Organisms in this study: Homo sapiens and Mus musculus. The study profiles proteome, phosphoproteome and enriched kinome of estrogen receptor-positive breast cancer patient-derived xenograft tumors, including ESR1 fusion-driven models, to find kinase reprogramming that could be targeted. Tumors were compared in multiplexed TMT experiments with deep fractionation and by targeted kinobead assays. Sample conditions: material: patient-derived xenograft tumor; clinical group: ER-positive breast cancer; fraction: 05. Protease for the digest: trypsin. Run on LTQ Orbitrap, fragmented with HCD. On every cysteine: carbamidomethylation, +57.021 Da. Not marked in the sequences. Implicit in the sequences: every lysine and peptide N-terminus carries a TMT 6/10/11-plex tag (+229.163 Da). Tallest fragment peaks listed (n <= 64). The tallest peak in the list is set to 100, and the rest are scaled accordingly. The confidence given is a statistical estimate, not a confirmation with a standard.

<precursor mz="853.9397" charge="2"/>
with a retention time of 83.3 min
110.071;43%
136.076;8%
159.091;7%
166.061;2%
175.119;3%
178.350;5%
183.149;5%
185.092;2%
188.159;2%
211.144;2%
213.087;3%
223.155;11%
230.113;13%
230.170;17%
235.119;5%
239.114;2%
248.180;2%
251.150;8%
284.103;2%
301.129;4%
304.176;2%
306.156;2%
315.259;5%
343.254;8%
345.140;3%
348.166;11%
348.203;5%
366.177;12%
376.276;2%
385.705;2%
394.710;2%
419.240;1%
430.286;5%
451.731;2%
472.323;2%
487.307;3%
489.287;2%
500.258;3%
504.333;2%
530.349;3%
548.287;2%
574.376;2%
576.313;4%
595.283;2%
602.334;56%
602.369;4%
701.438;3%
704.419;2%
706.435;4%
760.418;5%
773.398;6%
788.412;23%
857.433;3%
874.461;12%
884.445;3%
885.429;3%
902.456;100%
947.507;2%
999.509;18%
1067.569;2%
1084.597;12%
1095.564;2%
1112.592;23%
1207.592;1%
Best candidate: LSGDWNPLHIDPN, almost certain
Chemical formula: C74[13C]4H116N19[15N]O23; Calculated monoisotopic mass: 1705.8627 Da; Explained intensity: 80%; Backbone bonds with an ion: 10 of 12; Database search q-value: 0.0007; Source protein: Peroxisomal multifunctional enzyme type 2 (HSD17B4, P51659); Position in protein: 507-519; Protein's organism: Homo sapiens; Observed mass: 1705.865 Da; Specificity: one end was not made by the enzyme; Stretches of unproven order: H9-I10, P12-N13
What each peak is: 230.113 y2, 345.140 y3, 595.283 y5, 343.254 b1, 430.286 b2, 487.307 b3, 602.334 b4, 788.412 b5, 902.456 b6, 999.509 b7, 1112.592 b8, 213.087 y2-NH3, 884.445 b6-H2O, 885.429 b6-NH3, 1095.564 b8-NH3, 315.259 a1, 760.418 a5, 874.461 a6, 1084.597 a8, 183.149 int. PL-CO, 211.144 int. PL, 223.155 int. LH-CO, 251.150 int. LH, 301.129 int. WN, 348.203 int. PLH, 366.177 int. HID, 576.313 int. PLHID, 110.071 imm(H), 159.091 imm(W), 230.170 intact tag